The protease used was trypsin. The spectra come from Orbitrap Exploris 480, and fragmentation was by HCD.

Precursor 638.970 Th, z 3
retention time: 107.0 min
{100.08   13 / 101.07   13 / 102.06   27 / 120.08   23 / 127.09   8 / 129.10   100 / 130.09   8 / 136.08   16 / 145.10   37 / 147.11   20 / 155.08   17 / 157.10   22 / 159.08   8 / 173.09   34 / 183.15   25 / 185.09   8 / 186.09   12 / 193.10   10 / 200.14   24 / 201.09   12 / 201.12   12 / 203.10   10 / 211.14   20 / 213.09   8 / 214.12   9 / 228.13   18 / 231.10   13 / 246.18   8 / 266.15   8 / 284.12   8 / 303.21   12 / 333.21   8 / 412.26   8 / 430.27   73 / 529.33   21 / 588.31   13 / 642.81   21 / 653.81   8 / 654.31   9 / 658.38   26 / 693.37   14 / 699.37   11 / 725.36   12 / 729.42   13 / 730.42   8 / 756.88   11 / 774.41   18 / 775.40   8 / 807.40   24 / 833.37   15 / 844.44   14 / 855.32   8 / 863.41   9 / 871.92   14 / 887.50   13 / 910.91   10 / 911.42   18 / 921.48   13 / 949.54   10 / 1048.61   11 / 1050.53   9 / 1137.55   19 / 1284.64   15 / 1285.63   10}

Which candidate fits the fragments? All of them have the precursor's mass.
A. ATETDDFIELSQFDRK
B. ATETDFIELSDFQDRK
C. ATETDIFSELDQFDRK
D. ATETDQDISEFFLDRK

Candidate C, ATETDIFSELDQFDRK. Matched b and y fragment ions: 8 for A, 9 for B, 13 for C and 7 for D.

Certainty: 99%
Peak identities:
y1-H2O	129.10
a2	145.10
b2	173.09
Imm-E	102.06
y13 2+	807.40
Imm-F	120.08
y10 2+	642.81
y1	147.11
y9	1137.55
b2-H2O	155.08
y10	1284.64
y5	693.37
y14 2+	871.92
Imm-Q	101.07
y7	921.48
y2	303.21
y11 2+	699.37
y12 2+	756.88
y14-NH3 2+	863.41
y8	1050.53
b3-H2O	284.12
y1-NH3	130.09